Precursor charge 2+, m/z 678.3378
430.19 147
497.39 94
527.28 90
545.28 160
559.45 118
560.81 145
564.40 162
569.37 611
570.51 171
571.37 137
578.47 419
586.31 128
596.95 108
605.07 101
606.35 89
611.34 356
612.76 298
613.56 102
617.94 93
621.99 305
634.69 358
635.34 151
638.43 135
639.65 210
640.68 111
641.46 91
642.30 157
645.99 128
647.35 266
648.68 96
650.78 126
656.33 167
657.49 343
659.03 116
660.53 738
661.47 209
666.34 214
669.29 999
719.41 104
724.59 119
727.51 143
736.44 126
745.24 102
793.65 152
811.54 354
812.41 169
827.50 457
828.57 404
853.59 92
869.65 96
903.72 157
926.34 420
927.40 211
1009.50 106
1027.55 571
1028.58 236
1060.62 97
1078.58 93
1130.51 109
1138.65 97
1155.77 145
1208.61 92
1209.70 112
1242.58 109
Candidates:
1. ISQTDSIDSYVK: 0.99
Mods: none
Molecular formula: C58H94N14O23
Mass error: -0.4 ppm
Ions assigned: 669.29 is parent-H2O 2+ | 1027.55 is y9 | 926.34 is y8 | 578.47 is y10 2+ | 611.34 is y5 | 811.54 is y7 | 621.99 is y11 2+ | 1028.58 is y9 13C | 927.40 is y8 13C | 812.41 is y7 13C | 545.28 is b5 | 430.19 is b4 | 1209.70 is b11 | 1242.58 is y11 | 1009.50 is y9-H2O | 527.28 is b5-H2O

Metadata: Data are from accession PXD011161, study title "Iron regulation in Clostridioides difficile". Biological source: Clostridioides difficile 050-P50-2011. The sample: material: cells (cytoplasmic proteome); genotype: wild type; treatment: high iron; dose: 15 µM iron; time: exponential growth phase; medium: Clostridium difficile minimal medium (CDMM). Digested with trypsin. MS/MS on LTQ Orbitrap Elite, fragmentation by CID. Fragment tolerance: 0.5 m/z.